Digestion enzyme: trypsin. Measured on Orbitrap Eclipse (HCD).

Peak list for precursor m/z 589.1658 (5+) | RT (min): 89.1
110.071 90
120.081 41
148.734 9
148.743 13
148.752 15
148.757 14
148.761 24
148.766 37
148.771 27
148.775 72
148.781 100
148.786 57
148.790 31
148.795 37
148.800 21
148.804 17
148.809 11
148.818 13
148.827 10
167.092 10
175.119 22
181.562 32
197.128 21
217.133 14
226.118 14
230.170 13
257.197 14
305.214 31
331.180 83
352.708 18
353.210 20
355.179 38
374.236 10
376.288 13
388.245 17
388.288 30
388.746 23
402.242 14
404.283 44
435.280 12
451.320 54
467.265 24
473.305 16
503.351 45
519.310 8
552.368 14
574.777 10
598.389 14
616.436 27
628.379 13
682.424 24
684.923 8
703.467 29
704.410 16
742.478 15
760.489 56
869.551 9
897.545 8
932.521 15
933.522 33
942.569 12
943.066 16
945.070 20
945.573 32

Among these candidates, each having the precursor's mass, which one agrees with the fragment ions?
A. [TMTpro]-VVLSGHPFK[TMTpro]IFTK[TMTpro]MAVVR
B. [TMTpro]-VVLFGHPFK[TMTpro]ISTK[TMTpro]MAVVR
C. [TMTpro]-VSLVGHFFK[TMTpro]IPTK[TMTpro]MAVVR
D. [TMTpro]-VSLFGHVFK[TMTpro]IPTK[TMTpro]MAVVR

A ([TMTpro]-VVLSGHPFK[TMTpro]IFTK[TMTpro]MAVVR).

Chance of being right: 0.99
Assigned peaks: 110.071 -> Imm-H, 120.081 -> Imm-F, 175.119 -> y1, 305.214 -> whole tag, 376.288 -> a1, 404.283 -> b1, 503.351 -> b2, 616.436 -> b3, 628.379 -> y8++, 682.424 -> y12+++, 684.923 -> y9++, 703.467 -> b4, 742.478 -> b5-H2O, 760.489 -> b5, 869.551 -> a6, 897.545 -> b6